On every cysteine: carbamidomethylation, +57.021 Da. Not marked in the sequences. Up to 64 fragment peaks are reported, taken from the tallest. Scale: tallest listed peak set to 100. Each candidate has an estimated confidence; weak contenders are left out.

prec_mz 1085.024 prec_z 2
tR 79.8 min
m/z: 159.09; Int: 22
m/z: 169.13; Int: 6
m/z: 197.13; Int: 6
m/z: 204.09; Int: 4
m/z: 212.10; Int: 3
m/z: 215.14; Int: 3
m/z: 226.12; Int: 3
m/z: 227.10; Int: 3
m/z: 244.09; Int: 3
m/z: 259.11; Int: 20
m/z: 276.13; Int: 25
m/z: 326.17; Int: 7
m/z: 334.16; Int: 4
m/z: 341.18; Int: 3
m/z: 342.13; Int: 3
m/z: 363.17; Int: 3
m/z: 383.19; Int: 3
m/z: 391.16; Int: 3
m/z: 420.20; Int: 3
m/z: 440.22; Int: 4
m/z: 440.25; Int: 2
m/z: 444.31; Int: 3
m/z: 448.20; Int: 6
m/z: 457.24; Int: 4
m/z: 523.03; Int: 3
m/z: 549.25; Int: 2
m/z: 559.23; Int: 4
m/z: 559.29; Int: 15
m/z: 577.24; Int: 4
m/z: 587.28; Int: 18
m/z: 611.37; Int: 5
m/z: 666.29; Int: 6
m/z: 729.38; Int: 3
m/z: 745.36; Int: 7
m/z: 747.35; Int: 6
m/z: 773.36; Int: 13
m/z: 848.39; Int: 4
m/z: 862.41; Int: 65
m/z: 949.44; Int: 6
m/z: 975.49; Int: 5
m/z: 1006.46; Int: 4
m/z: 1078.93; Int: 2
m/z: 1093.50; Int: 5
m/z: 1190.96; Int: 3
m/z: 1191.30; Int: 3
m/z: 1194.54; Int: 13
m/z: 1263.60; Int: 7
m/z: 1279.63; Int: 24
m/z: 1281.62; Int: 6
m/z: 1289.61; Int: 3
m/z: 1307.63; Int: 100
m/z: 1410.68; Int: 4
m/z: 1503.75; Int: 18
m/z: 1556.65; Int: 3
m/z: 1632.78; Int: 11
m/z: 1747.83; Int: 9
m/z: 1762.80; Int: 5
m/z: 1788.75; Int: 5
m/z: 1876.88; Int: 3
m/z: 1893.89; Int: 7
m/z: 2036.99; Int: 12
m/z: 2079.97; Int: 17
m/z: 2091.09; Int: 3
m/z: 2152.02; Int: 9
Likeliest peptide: LSDRSGMTTGSTLPVEGGFWA (good, 90%)
Modifications: none; Molecular formula: C94H145N25O32S; Calculated mass: 2168.0208 Da; Share of listed intensity explained: 72%
Matched peaks:
m/z 276.13: y2
m/z 666.29: y6
m/z 862.41: y8
m/z 975.49: y9
m/z 559.29: b5
m/z 747.35: b7
m/z 848.39: b8
m/z 949.44: b9
m/z 1006.46: b10
m/z 1093.50: b11
m/z 1194.54: b12
m/z 1307.63: b13
m/z 1503.75: b15
m/z 1632.78: b16
m/z 1893.89: b19
m/z 2079.97: b20
m/z 1289.61: b13-H2O
m/z 1876.88: b19-NH3
m/z 1279.63: a13
m/z 169.13: int PV-CO
m/z 197.13: int PV
m/z 215.14: int TL
m/z 244.09: int EGG
m/z 326.17: int PVE
m/z 334.16: int FW
m/z 383.19: int PVEG
m/z 391.16: int EGGF
m/z 440.22: int PVEGG
m/z 448.20: int GGFW
m/z 587.28: int PVEGGF
m/z 159.09: W immonium

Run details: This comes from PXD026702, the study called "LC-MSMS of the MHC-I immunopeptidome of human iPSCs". The biological material was derived from Homo sapiens. The workflow contained no protease digestion step. Instrument for these spectra: Q Exactive HF.